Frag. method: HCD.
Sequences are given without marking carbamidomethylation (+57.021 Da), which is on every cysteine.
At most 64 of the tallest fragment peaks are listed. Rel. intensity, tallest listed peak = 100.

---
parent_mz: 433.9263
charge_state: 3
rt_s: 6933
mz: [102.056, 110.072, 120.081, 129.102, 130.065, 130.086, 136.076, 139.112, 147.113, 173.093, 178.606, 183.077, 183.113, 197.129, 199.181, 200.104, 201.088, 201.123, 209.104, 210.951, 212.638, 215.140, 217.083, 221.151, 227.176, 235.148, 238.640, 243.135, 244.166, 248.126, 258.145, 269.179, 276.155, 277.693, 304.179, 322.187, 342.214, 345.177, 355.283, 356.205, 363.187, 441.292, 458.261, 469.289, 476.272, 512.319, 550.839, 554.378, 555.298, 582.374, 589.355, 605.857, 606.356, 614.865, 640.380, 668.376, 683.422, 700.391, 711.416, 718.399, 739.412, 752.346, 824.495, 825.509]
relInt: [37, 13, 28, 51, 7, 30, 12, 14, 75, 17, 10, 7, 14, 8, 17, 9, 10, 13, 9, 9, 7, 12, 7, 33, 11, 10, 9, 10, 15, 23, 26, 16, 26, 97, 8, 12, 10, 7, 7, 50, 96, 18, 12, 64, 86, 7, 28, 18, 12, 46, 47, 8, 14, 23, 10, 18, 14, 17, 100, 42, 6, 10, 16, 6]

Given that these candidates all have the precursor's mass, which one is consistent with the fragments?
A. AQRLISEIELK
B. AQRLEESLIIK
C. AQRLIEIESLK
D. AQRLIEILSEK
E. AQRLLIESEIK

Answer: D, AQRLIEILSEK.

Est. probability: 0.99
Interpreted peaks: imm. E at 102.056, y1-H2O at 129.102, y1-NH3 at 130.086, y1 at 147.113, y3-H2O++ at 173.093, b3++ at 178.606, b2-NH3 at 183.077, int(LS-H2O) at 183.113, int(LI-CO) at 199.181, b2 at 200.104, int(LS) at 201.123, int(IE-CO) at 215.140, int(SE) at 217.083, int(LI) at 227.176, b4++ at 235.148, y4++ at 238.640, int(IE) at 243.135, y2-H2O at 258.145, y2 at 276.155, y3-H2O at 345.177, b3 at 356.205, y3 at 363.187, a4 at 441.292, y4-H2O at 458.261, b4 at 469.289, y4 at 476.272, int(RLIE) at 512.319, y9++ at 550.839, a5 at 554.378, b5 at 582.374, y5 at 589.355, y10-H2O++ at 605.857, y10-NH3++ at 606.356, y10++ at 614.865, a6 at 683.422, y6-H2O at 700.391, b6 at 711.416, y6 at 718.399, b7 at 824.495